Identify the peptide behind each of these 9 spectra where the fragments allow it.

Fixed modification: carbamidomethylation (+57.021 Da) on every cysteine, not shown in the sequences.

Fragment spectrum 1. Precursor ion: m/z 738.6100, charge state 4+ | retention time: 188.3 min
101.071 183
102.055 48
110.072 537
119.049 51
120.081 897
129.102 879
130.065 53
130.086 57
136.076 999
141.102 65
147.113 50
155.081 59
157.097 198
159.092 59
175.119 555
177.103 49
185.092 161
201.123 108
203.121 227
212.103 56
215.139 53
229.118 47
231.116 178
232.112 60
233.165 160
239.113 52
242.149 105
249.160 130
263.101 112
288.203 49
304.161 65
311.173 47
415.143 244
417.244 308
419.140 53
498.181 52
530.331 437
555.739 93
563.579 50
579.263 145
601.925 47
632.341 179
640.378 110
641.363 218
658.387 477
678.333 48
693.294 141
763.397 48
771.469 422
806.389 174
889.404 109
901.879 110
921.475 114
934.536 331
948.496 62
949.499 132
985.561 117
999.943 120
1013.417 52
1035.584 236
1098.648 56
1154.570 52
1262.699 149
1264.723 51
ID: PSDDTKGFFDPN(deam)THENLTYLQLLER [leaning, 65%]; PSDDTKGFFDPNTHENLTYLQLLER isolated at M+1 [doubtful, 25%]; PSDDTKGFFDPNTHEN(deam)LTYLQLLER [doubtful, 10%]
Neutral mass: 2950.411 Da
Matched peaks under the best match: Q immonium 101.07 | E immonium 102.06 | H immonium 110.07 | F immonium 120.08 | Y immonium 136.08 | a2 157.10 | y1 175.12 | b2 185.09 | int(LT) 215.14 | int(TH) 239.11 | int(LQ) 242.15 | int(FD) 263.10 | y2 304.16 | b4 415.14 | y3 417.24 | int(SDDT) 419.14 | b5-H2O 498.18 | y4 530.33 | b10^2 555.74 | b16^3 601.93 | y5-H2O 640.38 | y5-NH3 641.36 | y5 658.39 | y6 771.47 | y15^2 921.48 | y7 934.54 | y8 1035.58 | y19^2 1154.57 | y10 1262.70

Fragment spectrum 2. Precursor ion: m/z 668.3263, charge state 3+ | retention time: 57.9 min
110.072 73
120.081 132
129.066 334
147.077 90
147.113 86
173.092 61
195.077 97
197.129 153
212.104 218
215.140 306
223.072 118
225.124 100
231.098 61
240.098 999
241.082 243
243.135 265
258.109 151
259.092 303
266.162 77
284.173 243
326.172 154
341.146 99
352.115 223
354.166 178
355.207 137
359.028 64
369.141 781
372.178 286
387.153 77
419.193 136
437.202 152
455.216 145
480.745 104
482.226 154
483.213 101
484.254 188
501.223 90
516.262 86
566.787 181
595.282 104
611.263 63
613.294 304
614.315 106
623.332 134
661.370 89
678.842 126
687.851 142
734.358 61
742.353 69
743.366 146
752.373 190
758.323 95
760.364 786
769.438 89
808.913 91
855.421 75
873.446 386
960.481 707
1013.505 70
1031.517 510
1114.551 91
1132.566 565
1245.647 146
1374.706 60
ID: EQELEELTASLFEEAHK [confident, 99%]
Mass error: +2.0 ppm; From protein: Guanine nucleotide exchange factor for Rab-3A (RAB3IL1, Q8TBN0); Protein positions: 108-124; Neutral mass: 2001.957 Da
Matched peaks: H immonium 110.07 | F immonium 120.08 | y1 147.11 | int(TA) 173.09 | int(LT-H2O) 197.13 | int(LT) 215.14 | int(EL-H2O) 225.12 | int(EE-CO) 231.10 | b2-H2O 240.10 | b2-NH3 241.08 | int(EL) 243.14 | b2 258.11 | int(EE) 259.09 | y2-H2O 266.16 | y2 284.17 | int(ELE-H2O) 354.17 | y3 355.21 | b3-H2O 369.14 | int(ELE) 372.18 | b3 387.15 | y8^2 480.75 | b4-H2O 482.23 | b4-NH3 483.21 | y4 484.25 | int(ELEE) 501.22 | y9^2 516.26 | y10^2 566.79 | y5-H2O 595.28 | b5-H2O 611.26 | y5 613.29 | y11^2 623.33 | y12-H2O^2 678.84 | y12^2 687.85 | y6-H2O 742.35 | y13-H2O^2 743.37 | y13^2 752.37 | b6 758.32 | y6 760.36 | y14^2 808.91 | y7 873.45 | y8 960.48 | y9-H2O 1013.51 | y9 1031.52 | y10-H2O 1114.55 | y10 1132.57 | y11 1245.65

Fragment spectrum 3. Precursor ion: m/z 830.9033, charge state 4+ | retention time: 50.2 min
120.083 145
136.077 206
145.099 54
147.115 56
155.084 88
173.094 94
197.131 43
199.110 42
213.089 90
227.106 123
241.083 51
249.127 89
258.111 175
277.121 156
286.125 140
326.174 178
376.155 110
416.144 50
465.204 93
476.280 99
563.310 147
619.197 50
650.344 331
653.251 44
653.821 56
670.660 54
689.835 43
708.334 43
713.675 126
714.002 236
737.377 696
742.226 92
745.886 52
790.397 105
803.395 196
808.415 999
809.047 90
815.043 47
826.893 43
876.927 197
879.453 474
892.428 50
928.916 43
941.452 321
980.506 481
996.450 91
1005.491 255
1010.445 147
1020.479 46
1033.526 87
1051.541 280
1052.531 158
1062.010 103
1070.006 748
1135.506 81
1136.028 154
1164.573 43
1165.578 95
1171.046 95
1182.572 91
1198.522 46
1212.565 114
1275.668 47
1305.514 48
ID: RDIKEKLCYVALDFEQEMATAASSSSLEK isolated at M+1 [tentative, 55%]; RDIKEKLCYVALDFEQ(deam)EMATAASSSSLEK [doubtful, 30%]
Deamidation and a 13C precursor both add about 1 Da.
Neutral mass: 3319.584 Da (M+1 peak)
Matched peaks under the best match: F immonium 120.08 | Y immonium 136.08 | int(AT-CO) 145.10 | y1 147.12 | int(AT-H2O) 155.08 | int(AT) 173.09 | int(FE-CO) 249.13 | int(EQ) 258.11 | int(FE) 277.12 | y4 476.28 | y5 563.31 | y6 650.34 | y7 737.38 | y8 808.42 | y9 879.45 | y10 980.51 | y11-H2O 1033.53 | y11 1051.54 | y12-H2O 1164.57 | y12-H2O M+1 1165.58 | y12 1182.57

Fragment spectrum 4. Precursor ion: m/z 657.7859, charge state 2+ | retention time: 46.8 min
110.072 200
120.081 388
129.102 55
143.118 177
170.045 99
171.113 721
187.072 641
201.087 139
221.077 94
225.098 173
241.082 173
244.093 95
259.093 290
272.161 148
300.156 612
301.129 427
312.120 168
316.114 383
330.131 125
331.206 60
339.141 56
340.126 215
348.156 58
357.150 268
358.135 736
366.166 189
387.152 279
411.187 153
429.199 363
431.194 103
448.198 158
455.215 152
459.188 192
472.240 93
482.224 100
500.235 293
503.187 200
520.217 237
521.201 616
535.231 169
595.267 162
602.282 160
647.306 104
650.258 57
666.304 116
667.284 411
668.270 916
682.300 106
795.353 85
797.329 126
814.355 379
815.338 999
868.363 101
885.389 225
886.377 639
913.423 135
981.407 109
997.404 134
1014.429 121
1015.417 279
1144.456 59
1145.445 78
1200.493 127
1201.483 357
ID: LGEEAFFYHSN(deam) [confident, 99%]
Mass error: +0.6 ppm; From protein: Thymocyte nuclear protein 1 (THYN1, Q9P016); Protein positions: 107-117; Neutral mass: 1313.557 Da
Matched peaks: H immonium 110.07 | F immonium 120.08 | a2 143.12 | b2 171.11 | int(GE) 187.07 | int(EA) 201.09 | y2 221.08 | int(HS) 225.10 | int(EE-H2O) 241.08 | int(EE) 259.09 | a3 272.16 | b3 300.16 | int(YH) 301.13 | int(EEA-H2O) 312.12 | int(GEE) 316.11 | int(EEA) 330.13 | y3-H2O 340.13 | int(EAF) 348.16 | y3 358.14 | int(GEEA) 387.15 | b4-H2O 411.19 | b4 429.20 | int(FYH) 448.20 | a5 472.24 | b5-H2O 482.22 | b5 500.24 | y4-H2O 503.19 | y4 521.20 | int(FYHS) 535.23 | int(FFYH) 595.27 | b6 647.31 | y5-H2O 650.26 | y5 668.27 | y6-H2O 797.33 | y6 815.34 | y7-H2O 868.36 | y7 886.38 | y8-H2O 997.40 | y8 1015.42 | y9 1144.46 | y10 1201.48

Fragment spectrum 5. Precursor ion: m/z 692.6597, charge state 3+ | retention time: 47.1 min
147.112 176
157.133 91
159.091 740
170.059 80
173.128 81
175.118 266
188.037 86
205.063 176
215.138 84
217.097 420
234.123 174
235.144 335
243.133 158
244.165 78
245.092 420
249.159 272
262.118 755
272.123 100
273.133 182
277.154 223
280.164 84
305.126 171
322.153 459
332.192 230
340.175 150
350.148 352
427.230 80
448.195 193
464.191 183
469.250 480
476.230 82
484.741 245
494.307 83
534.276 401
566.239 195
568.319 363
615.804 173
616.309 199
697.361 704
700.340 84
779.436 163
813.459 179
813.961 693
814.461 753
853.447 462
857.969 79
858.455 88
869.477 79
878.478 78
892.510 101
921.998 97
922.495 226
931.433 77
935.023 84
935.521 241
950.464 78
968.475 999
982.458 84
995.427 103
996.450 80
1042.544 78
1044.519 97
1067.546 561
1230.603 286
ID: (ac)-EVQFNWYVDGVEVHNAK [fairly confident, 90%]
Mass error: -8.5 ppm; Neutral mass: 2074.957 Da
Matched peaks: y1 147.11 | W immonium 159.09 | int(FN-CO) 234.12 | a2 243.13 | int(FN) 262.12 | int(VDG) 272.12 | int(WY-CO) 322.15 | y3 332.19 | y6-H2O^2 340.18 | int(WY) 350.15 | y8^2 427.23 | int(FNW) 448.20 | int(NWY) 464.19 | y4 469.25 | y9-NH3^2 476.23 | y9^2 484.74 | y10^2 534.28 | y5 568.32 | y11^2 615.80 | y11^2 M+1 616.31 | y6 697.36 | y12-NH3^2 700.34 | y8 853.45 | y9-H2O 950.46 | y9 968.48 | y10 1067.55 | y11 1230.60

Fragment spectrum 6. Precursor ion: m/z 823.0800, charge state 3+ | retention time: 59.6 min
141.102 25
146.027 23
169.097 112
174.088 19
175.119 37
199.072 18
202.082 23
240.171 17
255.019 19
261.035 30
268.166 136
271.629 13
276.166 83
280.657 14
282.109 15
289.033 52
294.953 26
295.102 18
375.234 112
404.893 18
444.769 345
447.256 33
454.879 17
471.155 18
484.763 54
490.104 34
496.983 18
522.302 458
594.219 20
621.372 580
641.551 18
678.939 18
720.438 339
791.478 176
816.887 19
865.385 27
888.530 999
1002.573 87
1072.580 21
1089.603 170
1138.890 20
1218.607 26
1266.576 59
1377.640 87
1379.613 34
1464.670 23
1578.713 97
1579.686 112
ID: IKEYFYTSGKCSNPAVVFVTR isolated at M+1 [fairly confident, 85%]
From protein: C-C motif chemokine 5 (CCL5, P13501); Protein positions: 47-67; Neutral mass: 2466.218 Da (M+1 peak)
Matched peaks: int(PA-CO) 141.10 | int(PA) 169.10 | int(SN-CO) 174.09 | y1 175.12 | int(SN) 202.08 | int(PAV) 268.17 | y2 276.17 | y3 375.23 | y8^2 444.77 | y4 522.30 | y5 621.37 | y6 720.44 | y7 791.48 | y8 888.53 | y9 1002.57 | y10-NH3 1072.58 | y10 1089.60 | b11 1377.64 | b12 1464.67 | b13 1578.71

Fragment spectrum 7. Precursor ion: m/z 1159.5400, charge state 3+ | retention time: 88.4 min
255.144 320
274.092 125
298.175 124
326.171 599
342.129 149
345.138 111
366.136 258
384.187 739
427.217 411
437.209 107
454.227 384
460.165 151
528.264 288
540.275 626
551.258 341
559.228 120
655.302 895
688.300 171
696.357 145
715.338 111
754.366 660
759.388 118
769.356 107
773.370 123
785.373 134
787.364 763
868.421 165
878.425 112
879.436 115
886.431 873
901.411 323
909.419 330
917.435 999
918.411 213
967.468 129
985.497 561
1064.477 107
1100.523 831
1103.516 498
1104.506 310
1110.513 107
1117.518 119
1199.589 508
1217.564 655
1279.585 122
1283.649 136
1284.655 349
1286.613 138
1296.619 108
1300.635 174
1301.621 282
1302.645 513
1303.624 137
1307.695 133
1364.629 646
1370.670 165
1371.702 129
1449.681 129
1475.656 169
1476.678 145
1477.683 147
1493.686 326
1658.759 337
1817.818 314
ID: TPEVTCVVVDVSQEDPEVQFNWYVDGVEVH isolated at M+1 [fairly confident, 90%]
From protein: Immunoglobulin heavy constant gamma 4 (IGHG4, P01861); Protein positions: 136-165; Neutral mass: 3475.598 Da (M+1 peak)
Matched peaks: y2 255.14 | int(PEV) 326.17 | int(EDP) 342.13 | int(SQE) 345.14 | y3 384.19 | b4 427.22 | int(PEVQ) 454.23 | int(SQED) 460.17 | b5 528.26 | y5 540.28 | y6 655.30 | b6 688.30 | int(PEVQFN) 715.34 | y7 754.37 | b7-H2O 769.36 | b7 787.36 | b8-H2O 868.42 | b8 886.43 | y15^2 909.42 | y8 917.44 | b9 985.50 | b10 1100.52 | y9 1103.52 | b11 1199.59 | y10 1217.56 | b12 1286.61 | y11 1364.63 | y12-NH3 1475.66 | b15 1658.76 | y15 1817.82

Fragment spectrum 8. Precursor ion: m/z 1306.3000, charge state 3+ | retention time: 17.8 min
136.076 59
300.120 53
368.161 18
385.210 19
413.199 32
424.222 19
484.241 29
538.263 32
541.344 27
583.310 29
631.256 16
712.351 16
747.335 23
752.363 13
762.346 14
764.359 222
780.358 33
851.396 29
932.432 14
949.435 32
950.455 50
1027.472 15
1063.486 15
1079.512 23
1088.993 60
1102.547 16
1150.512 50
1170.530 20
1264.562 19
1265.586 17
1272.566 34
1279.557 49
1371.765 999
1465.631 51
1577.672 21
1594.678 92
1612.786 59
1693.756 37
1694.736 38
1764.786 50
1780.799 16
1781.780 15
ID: TKNQVSLTCLVKGFYPSDIAVEWESNGQPENNYK isolated at M+1 [leaning, 65%]; TKN(deam)QVSLTCLVKGFYPSDIAVEWESNGQPENNYK [doubtful, 15%]; TKNQ(deam)VSLTCLVKGFYPSDIAVEWESNGQPENNYK [doubtful, 10%]
Neutral mass: 3915.878 Da (M+1 peak)
Matched peaks under the best match: Y immonium 136.08 | int(PSD) 300.12 | int(GFY) 368.16 | y3 424.22 | int(PSDIA) 484.24 | y4 538.26 | int(PSDIAV) 583.31 | y6-NH3 747.34 | y6 764.36 | y8 949.44 | y9 1063.49 | y19^2 1088.99 | y10 1150.51 | y20^2 1170.53 | y22^2 1272.57 | y11 1279.56 | y12 1465.63 | y13-NH3 1577.67 | y13 1594.68 | y14 1693.76 | y15 1764.79

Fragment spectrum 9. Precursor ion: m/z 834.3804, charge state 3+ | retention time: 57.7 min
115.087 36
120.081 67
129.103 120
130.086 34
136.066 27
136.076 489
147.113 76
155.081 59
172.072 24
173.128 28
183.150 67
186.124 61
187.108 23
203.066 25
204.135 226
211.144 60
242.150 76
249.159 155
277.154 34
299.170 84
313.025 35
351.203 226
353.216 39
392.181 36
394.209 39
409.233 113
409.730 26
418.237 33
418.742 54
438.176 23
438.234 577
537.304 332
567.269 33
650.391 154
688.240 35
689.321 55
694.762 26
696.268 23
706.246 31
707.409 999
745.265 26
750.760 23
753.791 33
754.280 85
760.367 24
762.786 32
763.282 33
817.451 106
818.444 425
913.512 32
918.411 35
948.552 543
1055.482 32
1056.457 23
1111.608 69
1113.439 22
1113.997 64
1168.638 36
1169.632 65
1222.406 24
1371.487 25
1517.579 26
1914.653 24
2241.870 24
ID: SCN(deam)GDSGGPLICNGYLQGLVSFGK [tentative, 45%]; SCNGDSGGPLICN(deam)GYLQGLVSFGK [tentative, 40%]
The doubt is over which residue is modified.
From protein: Kallikrein-4 (KLK4, Q9Y5K2); Protein positions: 202-225; Neutral mass: 2500.119 Da
Matched peaks under the best match: F immonium 120.08 | y1-H2O 129.10 | y1-NH3 130.09 | Y immonium 136.08 | y1 147.11 | int(GP) 155.08 | int(NG) 172.07 | int(PL-CO) 183.15 | y2-H2O 186.12 | y2-NH3 187.11 | int(DS) 203.07 | y2 204.14 | int(PL) 211.14 | int(LQ) 242.15 | int(YL-CO) 249.16 | int(YL) 277.15 | int(LQG) 299.17 | y3 351.20 | y8-H2O^2 409.23 | y8^2 418.24 | y4 438.23 | y5 537.30 | y6 650.39 | y7 707.41 | y8-H2O 817.45 | y8-NH3 818.44 | y9 948.55 | y10 1111.61 | y11 1168.64

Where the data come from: Source organism: Homo sapiens. Fragmentation technique: HCD.